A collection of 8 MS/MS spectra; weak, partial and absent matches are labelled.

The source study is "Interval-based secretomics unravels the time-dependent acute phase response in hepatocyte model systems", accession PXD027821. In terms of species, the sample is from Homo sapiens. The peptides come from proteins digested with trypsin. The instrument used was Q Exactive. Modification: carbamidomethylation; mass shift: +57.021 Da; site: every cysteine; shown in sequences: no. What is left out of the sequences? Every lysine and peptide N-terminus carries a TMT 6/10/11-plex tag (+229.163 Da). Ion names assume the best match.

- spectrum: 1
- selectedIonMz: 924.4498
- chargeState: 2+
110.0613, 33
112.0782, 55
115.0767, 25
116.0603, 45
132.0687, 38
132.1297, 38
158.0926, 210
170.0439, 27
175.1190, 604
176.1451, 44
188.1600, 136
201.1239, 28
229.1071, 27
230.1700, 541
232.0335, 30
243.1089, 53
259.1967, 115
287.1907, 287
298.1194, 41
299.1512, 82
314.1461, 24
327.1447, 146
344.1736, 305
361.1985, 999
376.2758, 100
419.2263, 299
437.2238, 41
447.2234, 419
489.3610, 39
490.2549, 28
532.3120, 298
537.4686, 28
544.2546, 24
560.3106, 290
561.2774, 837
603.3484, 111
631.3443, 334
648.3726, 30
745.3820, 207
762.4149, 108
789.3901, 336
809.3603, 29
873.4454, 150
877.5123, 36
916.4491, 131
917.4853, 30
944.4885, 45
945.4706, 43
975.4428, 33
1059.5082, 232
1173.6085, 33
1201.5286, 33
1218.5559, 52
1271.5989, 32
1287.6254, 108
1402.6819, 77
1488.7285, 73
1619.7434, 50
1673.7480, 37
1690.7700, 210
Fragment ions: 175.1190 -> y1 +R, 361.1985 -> y2 +W, 561.2774 -> y4 +AE, 789.3901 -> y6 +LD, 975.4428 -> y8 +AD, 287.1907 -> b1 +G, 447.2234 -> b2 +C, 560.3106 -> b3 +L, 631.3443 -> b4 +A, 745.3820 -> b5 +N, 873.4454 -> b6 +Q, 944.4885 -> b7 +A, 1059.5082 -> b8 +D, 1287.6254 -> b10 +LD, 158.0926 -> y1-NH3, 344.1736 -> y2-NH3, 544.2546 -> y4-NH3, 259.1967 -> a1, 419.2263 -> a2, 532.3120 -> a3, 603.3484 -> a4, 243.1089 -> internal NQ, 314.1461 -> internal ANQ, 230.1700 -> cleaved tag
Best match: GCLANQADLDAEWR
P(correct): 99%
Other possibilities: n/a
Calculated monoisotopic mass: 1846.8835 Da
Bonds covered: 11 of 13
Organism: Homo sapiens
Precursor neutral mass: 1846.885 Da
Order taken from the database: L9-D10, A11-E12

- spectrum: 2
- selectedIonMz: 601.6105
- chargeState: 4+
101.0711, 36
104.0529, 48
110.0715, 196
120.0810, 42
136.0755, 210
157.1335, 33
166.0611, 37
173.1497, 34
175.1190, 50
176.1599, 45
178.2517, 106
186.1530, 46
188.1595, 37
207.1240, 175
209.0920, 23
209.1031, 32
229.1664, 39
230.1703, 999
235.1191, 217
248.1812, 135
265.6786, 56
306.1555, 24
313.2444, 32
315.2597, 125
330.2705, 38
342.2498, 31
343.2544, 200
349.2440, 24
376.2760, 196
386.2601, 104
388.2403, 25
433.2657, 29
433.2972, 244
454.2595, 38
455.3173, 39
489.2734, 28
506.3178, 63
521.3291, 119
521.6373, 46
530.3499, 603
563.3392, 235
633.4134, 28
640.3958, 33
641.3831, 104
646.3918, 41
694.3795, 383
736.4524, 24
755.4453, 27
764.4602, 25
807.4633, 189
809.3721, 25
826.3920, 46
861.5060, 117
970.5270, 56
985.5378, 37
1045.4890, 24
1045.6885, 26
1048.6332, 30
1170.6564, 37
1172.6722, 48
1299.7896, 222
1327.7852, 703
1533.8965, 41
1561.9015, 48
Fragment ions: 376.2760 -> y1 +K, 433.2972 -> y2 +G, 530.3499 -> y3 +P, 265.6786 -> y3^2+, 343.2544 -> b1 +L, 506.3178 -> b2 +Y, 563.3392 -> b3 +G, 694.3795 -> b4 +M, 807.4633 -> b5 +I, 970.5270 -> b6 +Y, 1327.7852 -> b7 +K, 1561.9015 -> b9 +PH, 640.3958 -> y4-H2O, 641.3831 -> y4-NH3, 315.2597 -> a1, 1299.7896 -> a7, 1533.8965 -> a9, 207.1240 -> internal PH-CO, 209.1031 -> internal HA, 235.1191 -> internal PH, 306.1555 -> internal PHA, 455.3173 -> internal KP, 521.3291 -> internal YK, 755.4453 -> internal YKPH, 101.0711 -> immonium Q, 104.0529 -> immonium M, 110.0715 -> immonium H, 136.0755 -> immonium Y, 230.1703 -> cleaved tag
Best match: LYGMIYKPHALQPGK
P(correct): 99%
Other possibilities: n/a
Calculated monoisotopic mass: 2402.4117 Da
Bonds covered: 11 of 14
Organism: Homo sapiens
Precursor neutral mass: 2402.413 Da
Order taken from the database: P8-H9, A10-Q12

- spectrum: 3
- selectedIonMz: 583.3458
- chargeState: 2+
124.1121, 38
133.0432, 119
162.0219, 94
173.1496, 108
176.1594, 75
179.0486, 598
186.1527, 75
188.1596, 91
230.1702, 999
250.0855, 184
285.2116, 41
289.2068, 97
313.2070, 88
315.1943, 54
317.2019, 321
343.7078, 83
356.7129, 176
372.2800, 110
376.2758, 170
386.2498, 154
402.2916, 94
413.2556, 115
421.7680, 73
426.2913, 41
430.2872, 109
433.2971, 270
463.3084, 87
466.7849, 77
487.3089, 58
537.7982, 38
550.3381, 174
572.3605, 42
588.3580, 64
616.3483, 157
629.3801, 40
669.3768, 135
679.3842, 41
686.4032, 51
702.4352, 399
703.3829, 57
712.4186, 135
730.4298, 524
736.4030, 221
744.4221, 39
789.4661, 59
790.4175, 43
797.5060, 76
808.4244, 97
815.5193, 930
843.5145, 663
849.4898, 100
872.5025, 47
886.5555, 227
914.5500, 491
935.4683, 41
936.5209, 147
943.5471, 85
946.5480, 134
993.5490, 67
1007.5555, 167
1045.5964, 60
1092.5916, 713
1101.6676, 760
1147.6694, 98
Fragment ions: 376.2758 -> y1 +K, 463.3084 -> y2 +S, 550.3381 -> y3 +S, 679.3842 -> y4 +E, 736.4030 -> y5 +G, 849.4898 -> y6 +I, 317.2019 -> b1 +S, 430.2872 -> b2 +I, 487.3089 -> b3 +G, 616.3483 -> b4 +E, 703.3829 -> b5 +S, 790.4175 -> b6 +S, 289.2068 -> a1, 402.2916 -> a2, 588.3580 -> a4, 230.1702 -> cleaved tag
Best match: SIGESSK
P(correct): 45%
Other possibilities: SLGESSK (confidence 45%)
Precursor neutral mass: 1164.677 Da

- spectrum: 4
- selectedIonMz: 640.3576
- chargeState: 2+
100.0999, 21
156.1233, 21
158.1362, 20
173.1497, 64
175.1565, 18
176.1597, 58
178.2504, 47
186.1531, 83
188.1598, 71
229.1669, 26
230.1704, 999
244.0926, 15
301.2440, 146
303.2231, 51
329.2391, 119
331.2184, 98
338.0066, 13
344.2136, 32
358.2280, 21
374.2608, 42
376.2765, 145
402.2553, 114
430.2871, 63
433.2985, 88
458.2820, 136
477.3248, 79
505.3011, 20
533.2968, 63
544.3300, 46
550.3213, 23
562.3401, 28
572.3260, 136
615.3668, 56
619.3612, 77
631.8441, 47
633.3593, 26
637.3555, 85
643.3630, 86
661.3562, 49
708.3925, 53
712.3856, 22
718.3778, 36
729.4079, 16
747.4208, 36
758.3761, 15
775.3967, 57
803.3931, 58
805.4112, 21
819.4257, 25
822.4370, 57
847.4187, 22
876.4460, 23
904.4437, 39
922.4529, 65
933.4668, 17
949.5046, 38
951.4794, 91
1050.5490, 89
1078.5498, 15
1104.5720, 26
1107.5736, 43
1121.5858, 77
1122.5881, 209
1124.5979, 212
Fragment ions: 376.2765 -> y1 +K, 433.2985 -> y2 +G, 562.3401 -> y3 +E, 619.3612 -> y4 +G, 747.4208 -> y5 +Q, 949.5046 -> y7 +AM, 331.2184 -> b1 +T, 402.2553 -> b2 +A, 533.2968 -> b3 +M, 661.3562 -> b4 +Q, 718.3778 -> b5 +G, 847.4187 -> b6 +E, 904.4437 -> b7 +G, 544.3300 -> y3-H2O, 729.4079 -> y5-H2O, 303.2231 -> a1, 374.2608 -> a2, 505.3011 -> a3, 633.3593 -> a4, 819.4257 -> a6, 876.4460 -> a7, 631.8441 -> precursor-NH3^2+, 244.0926 -> internal GEG, 230.1704 -> cleaved tag
Best match: TAMQGEGK
P(correct): 95%
Other possibilities: n/a
Calculated monoisotopic mass: 1278.7008 Da
Bonds covered: 7 of 7
Organism: Homo sapiens
Precursor neutral mass: 1278.701 Da
Order taken from the database: none
Another precursor seems to contribute: VENACTK [z=2] - 458.2820 -> b2, 477.3248 -> y2, 572.3260 -> b3, 637.3555 -> y3, 643.3630 -> b4, 708.3925 -> y4, 803.3931 -> b5, 822.4370 -> y5, 951.4794 -> y6

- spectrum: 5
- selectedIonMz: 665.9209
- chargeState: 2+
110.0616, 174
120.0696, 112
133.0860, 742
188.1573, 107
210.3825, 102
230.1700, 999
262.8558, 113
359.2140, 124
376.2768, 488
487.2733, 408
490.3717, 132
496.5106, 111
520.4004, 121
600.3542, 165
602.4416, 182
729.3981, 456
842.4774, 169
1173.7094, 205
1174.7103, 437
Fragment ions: 376.2768 -> y1 +K, 602.4416 -> y3 +LL, 359.2140 -> b1 +E, 487.2733 -> b2 +Q, 600.3542 -> b3 +L, 729.3981 -> b4 +E, 842.4774 -> b5 +L, 230.1700 -> cleaved tag
Best match: EQLELLK
P(correct): 65%
Other possibilities: ELQELLK (confidence 25%)
Precursor neutral mass: 1329.827 Da

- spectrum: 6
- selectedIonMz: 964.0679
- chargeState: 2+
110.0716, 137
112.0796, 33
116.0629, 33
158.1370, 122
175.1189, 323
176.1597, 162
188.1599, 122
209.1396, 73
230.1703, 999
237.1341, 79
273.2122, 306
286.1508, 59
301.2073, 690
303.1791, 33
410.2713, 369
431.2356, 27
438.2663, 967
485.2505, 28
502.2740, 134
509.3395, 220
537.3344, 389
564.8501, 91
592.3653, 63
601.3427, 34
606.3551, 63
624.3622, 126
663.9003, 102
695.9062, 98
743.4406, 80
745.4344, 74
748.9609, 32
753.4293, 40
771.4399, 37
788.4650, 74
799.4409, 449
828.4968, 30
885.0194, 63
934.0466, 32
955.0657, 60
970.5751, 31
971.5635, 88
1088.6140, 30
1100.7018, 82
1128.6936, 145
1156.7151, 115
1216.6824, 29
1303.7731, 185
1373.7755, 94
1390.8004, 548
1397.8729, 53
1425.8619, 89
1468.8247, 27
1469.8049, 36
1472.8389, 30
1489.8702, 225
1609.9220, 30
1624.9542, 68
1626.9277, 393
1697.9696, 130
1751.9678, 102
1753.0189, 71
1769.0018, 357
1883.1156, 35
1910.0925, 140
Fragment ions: 175.1189 -> y1 +R, 303.1791 -> y2 +Q, 431.2356 -> y3 +Q, 502.2740 -> y4 +A, 601.3427 -> y5 +V, 799.4409 -> y7 +PT, 1303.7731 -> y9 +FK, 1390.8004 -> y10 +S, 695.9062 -> y10^2+, 1489.8702 -> y11 +V, 745.4344 -> y11^2+, 1626.9277 -> y12 +H, 301.2073 -> b1 +A, 438.2663 -> b2 +H, 537.3344 -> b3 +V, 624.3622 -> b4 +S, 771.4399 -> b5 +F, 1128.6936 -> b6 +K, 564.8501 -> b6^2+, 663.9003 -> b8^2+ +PT, 1425.8619 -> b9 +V, 748.9609 -> b10^2+ +A, 1624.9542 -> b11 +Q, 1753.0189 -> b12 +Q, 286.1508 -> y2-NH3, 485.2505 -> y4-NH3, 1373.7755 -> y10-NH3, 1472.8389 -> y11-NH3, 606.3551 -> b4-H2O, 753.4293 -> b5-H2O, 273.2122 -> a1, 410.2713 -> a2, 509.3395 -> a3, 743.4406 -> a5, 1100.7018 -> a6, 1397.8729 -> a9, 955.0657 -> precursor-H2O^2+, 209.1396 -> internal HV-CO, 237.1341 -> internal HV, 592.3653 -> internal SFK, 110.0716 -> immonium H, 230.1703 -> cleaved tag
Best match: AHVSFKPTVAQQR
P(correct): 99%
Other possibilities: n/a
Calculated monoisotopic mass: 1926.1205 Da
Bonds covered: 11 of 12
Organism: Homo sapiens
Precursor neutral mass: 1926.121 Da
Order taken from the database: P7-T8

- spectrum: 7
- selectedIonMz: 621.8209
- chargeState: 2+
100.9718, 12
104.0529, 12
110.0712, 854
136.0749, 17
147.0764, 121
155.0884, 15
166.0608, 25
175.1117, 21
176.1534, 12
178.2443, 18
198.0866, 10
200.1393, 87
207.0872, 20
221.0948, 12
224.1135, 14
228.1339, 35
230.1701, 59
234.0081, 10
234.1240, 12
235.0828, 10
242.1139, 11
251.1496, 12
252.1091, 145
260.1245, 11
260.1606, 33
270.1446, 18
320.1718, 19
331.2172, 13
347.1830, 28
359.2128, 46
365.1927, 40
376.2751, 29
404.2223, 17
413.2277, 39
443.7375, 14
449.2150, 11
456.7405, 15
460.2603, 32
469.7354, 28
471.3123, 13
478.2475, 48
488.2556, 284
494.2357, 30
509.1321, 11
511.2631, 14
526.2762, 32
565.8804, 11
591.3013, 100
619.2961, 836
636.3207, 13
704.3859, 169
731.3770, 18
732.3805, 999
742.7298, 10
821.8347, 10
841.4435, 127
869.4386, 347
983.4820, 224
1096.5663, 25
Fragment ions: 147.0764 -> y1 +Q, 260.1606 -> y2 +L, 511.2631 -> y4 +HN, 359.2128 -> b1 +E, 488.2556 -> b2 +E, 619.2961 -> b3 +M, 732.3805 -> b4 +I, 869.4386 -> b5 +H, 983.4820 -> b6 +N, 1096.5663 -> b7 +L, 494.2357 -> y4-NH3, 331.2172 -> a1, 460.2603 -> a2, 591.3013 -> a3, 704.3859 -> a4, 841.4435 -> a5, 200.1393 -> internal NL-CO, 224.1135 -> internal HN-CO, 228.1339 -> internal NL, 251.1496 -> internal IH, 252.1091 -> internal HN, 365.1927 -> internal IHN, 104.0529 -> immonium M, 110.0712 -> immonium H, 230.1701 -> cleaved tag
Best match: EEMIHNLQ
P(correct): 99%
Other possibilities: n/a
Calculated monoisotopic mass: 1241.6277 Da
Bonds covered: 7 of 7
Organism: Homo sapiens
Precursor neutral mass: 1241.627 Da
Order taken from the database: none

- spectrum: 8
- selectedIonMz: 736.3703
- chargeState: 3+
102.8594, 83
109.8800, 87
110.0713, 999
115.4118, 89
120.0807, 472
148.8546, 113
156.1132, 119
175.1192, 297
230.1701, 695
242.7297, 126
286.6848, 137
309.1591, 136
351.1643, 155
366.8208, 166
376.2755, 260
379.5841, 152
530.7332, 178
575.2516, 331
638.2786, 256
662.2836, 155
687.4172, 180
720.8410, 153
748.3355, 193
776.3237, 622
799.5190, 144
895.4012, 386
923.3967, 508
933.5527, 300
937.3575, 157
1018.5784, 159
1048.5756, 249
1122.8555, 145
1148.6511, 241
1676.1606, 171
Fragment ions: 175.1192 -> y1 +R, 687.4172 -> y7, 933.5527 -> y9 +FV, 1048.5756 -> y10 +D, 575.2516 -> b3 +DDD, 662.2836 -> b4 +S, 776.3237 -> b5 +N, 923.3967 -> b6 +F, 530.7332 -> b7^2+ +H, 748.3355 -> a5, 895.4012 -> a6, 110.0713 -> immonium H, 120.0807 -> immonium F, 230.1701 -> cleaved tag
Best match: DDDSNFHVDFVVAAASLR
P(correct): 99%
Other possibilities: n/a
Calculated monoisotopic mass: 2206.0858 Da
Bonds covered: 9 of 17
Organism: Homo sapiens
Precursor neutral mass: 2206.089 Da
Order taken from the database: D1-D3, F10-V11, V12-L17